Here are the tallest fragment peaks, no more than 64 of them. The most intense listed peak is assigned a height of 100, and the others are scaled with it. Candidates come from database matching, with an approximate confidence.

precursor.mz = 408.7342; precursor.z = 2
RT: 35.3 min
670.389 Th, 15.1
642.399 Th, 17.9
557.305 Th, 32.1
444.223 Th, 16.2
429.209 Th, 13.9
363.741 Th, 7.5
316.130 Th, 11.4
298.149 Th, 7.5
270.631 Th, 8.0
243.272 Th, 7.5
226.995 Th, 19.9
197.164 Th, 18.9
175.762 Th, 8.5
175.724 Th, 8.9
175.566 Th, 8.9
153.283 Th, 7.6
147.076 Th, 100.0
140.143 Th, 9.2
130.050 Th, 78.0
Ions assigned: y(1)-NH3 at 130.05 | y(1) at 147.08 | b(4) at 444.22 | b(5) at 557.31 | b(6) at 670.39
Candidate: ERASLIQ
Chance of being right: 45%
Competing matches: ERASLLQ 45%
Precursor neutral mass: 815.454 Da

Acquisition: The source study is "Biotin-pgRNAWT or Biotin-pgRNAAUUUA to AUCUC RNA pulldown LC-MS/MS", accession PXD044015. Species: Homo sapiens. The study looked for host proteins that bind hepatitis B virus pregenomic RNA (pgRNA) and control its nuclear export. Experimental condition: material: cell lysate; extract: RNA pulldown eluate (biotinylated pgRNA bait). The digest was prepared with trypsin. Acquisition: HCD on Orbitrap Exploris 480.